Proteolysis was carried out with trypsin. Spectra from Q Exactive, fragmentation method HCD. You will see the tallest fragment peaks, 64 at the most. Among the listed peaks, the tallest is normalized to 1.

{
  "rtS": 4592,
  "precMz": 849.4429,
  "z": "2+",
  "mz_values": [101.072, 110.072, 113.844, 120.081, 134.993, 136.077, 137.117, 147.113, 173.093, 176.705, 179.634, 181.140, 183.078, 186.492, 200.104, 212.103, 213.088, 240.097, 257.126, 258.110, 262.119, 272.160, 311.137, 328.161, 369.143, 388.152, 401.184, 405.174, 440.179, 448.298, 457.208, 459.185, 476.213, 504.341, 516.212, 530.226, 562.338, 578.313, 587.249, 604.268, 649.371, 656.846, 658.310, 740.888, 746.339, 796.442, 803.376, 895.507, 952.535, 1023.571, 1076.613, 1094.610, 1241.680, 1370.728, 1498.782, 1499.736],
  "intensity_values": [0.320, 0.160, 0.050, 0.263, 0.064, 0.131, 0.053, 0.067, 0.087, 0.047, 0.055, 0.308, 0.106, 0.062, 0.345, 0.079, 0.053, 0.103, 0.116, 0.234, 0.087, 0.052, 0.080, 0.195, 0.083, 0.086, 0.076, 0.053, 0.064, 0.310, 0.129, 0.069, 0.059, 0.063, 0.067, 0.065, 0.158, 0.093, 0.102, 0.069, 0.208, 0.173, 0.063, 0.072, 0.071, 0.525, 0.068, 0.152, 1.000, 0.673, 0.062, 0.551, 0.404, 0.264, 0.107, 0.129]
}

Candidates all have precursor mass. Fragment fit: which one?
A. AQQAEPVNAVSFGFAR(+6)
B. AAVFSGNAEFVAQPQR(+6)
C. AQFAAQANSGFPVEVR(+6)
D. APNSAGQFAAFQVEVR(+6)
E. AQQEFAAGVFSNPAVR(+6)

E
Matched ions (b and y): 5 for A, 1 for B, 3 for C, 1 for D and 18 for E.

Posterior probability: 0.99
Peak labels: {"101.072": "Imm-Q", "120.081": "Imm-F", "181.140": "y1", "183.078": "b2-17", "200.104": "b2", "212.103": "int. NP", "240.097": "int. QE-18", "257.126": "int. QQ", "258.110": "int. QE", "311.137": "b3-17", "328.161": "b3", "440.179": "b4-17", "448.298": "y4", "457.208": "b4", "476.213": "int. QEFA", "562.338": "y5", "587.249": "b5-17", "604.268": "b5", "649.371": "y6", "740.888": "y14-18^2", "746.339": "b7", "796.442": "y7", "803.376": "b8", "895.507": "y8", "952.535": "y9", "1023.571": "y10", "1076.613": "y11-18", "1094.610": "y11", "1241.680": "y12", "1370.728": "y13", "1498.782": "y14", "1499.736": "b15-18"}